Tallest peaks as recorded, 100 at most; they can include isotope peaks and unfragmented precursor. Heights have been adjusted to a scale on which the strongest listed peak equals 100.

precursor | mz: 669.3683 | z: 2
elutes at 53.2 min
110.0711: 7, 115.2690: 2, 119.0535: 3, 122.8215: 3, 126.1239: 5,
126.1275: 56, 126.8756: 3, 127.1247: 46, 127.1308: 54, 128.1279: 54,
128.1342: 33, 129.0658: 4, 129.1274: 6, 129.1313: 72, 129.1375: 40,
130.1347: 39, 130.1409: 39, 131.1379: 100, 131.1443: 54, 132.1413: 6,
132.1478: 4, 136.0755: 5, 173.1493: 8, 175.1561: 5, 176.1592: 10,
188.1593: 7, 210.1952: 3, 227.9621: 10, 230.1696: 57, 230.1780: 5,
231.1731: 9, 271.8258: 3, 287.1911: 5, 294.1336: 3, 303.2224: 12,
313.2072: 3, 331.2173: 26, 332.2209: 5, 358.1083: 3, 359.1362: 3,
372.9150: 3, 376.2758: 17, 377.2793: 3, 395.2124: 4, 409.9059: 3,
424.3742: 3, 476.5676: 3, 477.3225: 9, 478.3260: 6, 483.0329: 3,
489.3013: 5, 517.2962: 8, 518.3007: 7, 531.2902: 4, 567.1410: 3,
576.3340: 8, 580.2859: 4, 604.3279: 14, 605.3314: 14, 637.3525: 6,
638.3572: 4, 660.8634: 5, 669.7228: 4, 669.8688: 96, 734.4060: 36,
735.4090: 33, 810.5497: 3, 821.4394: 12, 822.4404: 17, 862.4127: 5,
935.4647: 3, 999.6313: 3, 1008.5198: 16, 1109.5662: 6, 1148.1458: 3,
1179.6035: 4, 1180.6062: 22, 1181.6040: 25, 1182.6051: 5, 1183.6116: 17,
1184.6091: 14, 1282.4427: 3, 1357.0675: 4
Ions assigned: 376.2758 y1, 477.3225 y2, 637.3525 y3, 734.4060 y4, 821.4394 y5, 331.2173 b1, 517.2962 b2, 604.3279 b3, 303.2224 a1, 489.3013 a2, 576.3340 a3, 359.1362 int(PC[Carbamidomethyl]T), 230.1696 whole tag, 126.1239 tag reporter, 126.1275 tag reporter, 127.1247 tag reporter, 127.1308 tag reporter, 128.1279 tag reporter, 128.1342 tag reporter, 129.1274 tag reporter, 129.1313 tag reporter, 129.1375 tag reporter, 130.1347 tag reporter, 130.1409 tag reporter, 131.1379 tag reporter, 131.1443 tag reporter, 132.1413 tag reporter M+1, 132.1478 tag reporter M+1, 231.1731 whole tag M+1, 332.2209 b1 M+1, 377.2793 y1 M+1, 638.3572 y3 M+1, 735.4090 y4 M+1
Interpretation: [TMT6plex]-TWSPC[Carbamidomethyl]TK[TMT6plex] (0.99)
PTMs: a TMT 6/10/11-plex tag on the N-terminus, carbamidomethylation on C5 and a TMT 6/10/11-plex tag on K7; Precursor mass error: +0.4 ppm; Backbone bonds with an ion: 6 of 6; Taxon: Drosophila melanogaster; Observed mass: 1336.722 Da; Residues whose order the peaks leave open: none

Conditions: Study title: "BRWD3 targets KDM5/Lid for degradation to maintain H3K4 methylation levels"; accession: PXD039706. Origin (species): Drosophila melanogaster. The sample: material: embryos; time: 18-24 h after egg laying; extract: anti-HA immunoprecipitation; mixed conditions: BRWD3-HA IP and Oregon-R control IP, 3 replicates each. enzyme=trypsin. MS instrument: Orbitrap Fusion | fragmentation: HCD.